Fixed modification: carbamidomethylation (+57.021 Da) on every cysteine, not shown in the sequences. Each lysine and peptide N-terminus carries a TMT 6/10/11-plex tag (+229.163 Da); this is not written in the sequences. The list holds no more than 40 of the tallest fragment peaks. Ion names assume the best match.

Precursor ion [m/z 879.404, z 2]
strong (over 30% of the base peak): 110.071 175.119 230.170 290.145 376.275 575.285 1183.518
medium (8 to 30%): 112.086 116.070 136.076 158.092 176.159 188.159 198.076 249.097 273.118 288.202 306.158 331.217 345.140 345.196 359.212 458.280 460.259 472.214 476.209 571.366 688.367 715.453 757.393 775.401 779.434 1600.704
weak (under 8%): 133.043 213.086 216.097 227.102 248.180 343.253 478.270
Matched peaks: 175.119 y1 +R; 290.145 y2 +D; 476.209 y4 +AD; 1183.518 y10; 359.212 b1 +E; 460.259 b2 +T; 575.285 b3 +N[+0.9840]; 688.367 b4 +I; 775.401 b5 +S; 158.092 y1-NH3; 273.118 y2-NH3; 757.393 b5-H2O; 331.217 a1; 216.097 int(SQ); 345.140 int(SQE); 112.086 Imm-R-NH3; 136.076 Imm-Y; 230.170 intact tag
Call: ETN[+0.9840]ISYSQEADDR
Certainty: secure, 99%
Next best: nothing close
Modified residues: deamidation on N3; Intensity explained: 65%; Species: Homo sapiens; Measured neutral mass: 1756.793 Da

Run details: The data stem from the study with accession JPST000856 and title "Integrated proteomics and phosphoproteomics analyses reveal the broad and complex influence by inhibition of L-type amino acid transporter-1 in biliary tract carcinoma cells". Sample organism: Homo sapiens. Cells treated with JPH203 for 1 day; proteins digested, TMT-labelled, phosphopeptides enriched by immobilized metal affinity chromatography (IMAC) or whole proteome analysed; fractionated; LC-MS/MS on Q Exactive with MS2-based TMT quantitation. Conditions of this sample: strain: KKU-100; material: biliary tract cancer cells; extract: whole proteome. The enzyme used for digestion was trypsin. Instrument used: Q Exactive.